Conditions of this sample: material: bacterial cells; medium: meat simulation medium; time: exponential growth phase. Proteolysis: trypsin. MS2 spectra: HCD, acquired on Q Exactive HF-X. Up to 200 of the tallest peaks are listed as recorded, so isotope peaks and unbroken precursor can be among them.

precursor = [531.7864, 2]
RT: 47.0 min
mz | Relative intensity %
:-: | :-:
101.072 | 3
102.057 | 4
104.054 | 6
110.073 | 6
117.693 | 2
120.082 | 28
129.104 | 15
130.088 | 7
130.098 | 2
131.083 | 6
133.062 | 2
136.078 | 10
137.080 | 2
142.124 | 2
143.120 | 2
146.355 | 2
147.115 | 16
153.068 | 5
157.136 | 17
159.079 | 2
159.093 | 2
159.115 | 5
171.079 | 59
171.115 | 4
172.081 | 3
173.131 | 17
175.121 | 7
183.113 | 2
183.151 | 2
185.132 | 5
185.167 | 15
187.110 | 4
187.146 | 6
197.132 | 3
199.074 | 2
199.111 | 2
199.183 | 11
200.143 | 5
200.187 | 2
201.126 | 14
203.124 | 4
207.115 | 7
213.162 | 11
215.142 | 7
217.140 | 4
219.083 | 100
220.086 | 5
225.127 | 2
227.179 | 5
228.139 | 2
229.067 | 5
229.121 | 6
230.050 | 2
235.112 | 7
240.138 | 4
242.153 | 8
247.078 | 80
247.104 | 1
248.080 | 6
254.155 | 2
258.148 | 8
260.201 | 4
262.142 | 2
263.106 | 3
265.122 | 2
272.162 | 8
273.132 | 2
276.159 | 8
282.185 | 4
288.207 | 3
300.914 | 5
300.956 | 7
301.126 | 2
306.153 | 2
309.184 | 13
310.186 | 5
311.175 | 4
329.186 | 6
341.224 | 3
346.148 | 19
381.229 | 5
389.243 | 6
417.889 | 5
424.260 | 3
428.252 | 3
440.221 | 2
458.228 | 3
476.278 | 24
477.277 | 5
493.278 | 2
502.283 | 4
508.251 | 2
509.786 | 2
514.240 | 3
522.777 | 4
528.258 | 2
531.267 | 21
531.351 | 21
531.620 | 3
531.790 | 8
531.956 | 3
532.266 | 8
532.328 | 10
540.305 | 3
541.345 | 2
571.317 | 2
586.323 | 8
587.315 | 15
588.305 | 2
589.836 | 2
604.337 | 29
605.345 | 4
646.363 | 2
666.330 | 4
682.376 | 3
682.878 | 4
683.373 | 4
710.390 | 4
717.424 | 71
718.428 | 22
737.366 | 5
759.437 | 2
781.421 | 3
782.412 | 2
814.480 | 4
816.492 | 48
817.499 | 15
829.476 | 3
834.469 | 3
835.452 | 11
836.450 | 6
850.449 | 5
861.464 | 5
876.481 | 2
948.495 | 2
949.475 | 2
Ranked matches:
#1 DMVLQSLEK | 99%
Modifications: none | Theoretical neutral mass: 1061.5427 Da | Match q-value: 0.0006
Peak assignments:
mz,ion
219.083,a_2
247.078,b_2
717.424,y_6
816.492,y_7
604.337,y_5
476.278,y_4
718.428,y_6 M+1
346.148,b_3
173.131,internal-SL-CO
147.115,y_1
185.167,internal-VL-CO
817.499,y_7 M+1
129.104,y_1-H2O
587.315,y_5-NH3
201.126,internal-SL
213.162,internal-VL
258.148,y_2-H2O
242.153,internal-LQ
586.323,y_5-H2O
276.159,y_2
130.088,y_1-NH3
104.054,immonium M
248.080,b_2 M+1
389.243,y_3
329.186,internal-LQS
229.067,b_2-H2O
220.086,a_2 M+1
477.277,y_4 M+1
522.777,precursor-H2O++
311.175,internal-LQS-H2O
605.345,y_5 M+1
102.057,immonium E
101.072,immonium Q
341.224,internal-VLQ
458.228,internal-QSLE
183.113,internal-SL-H2O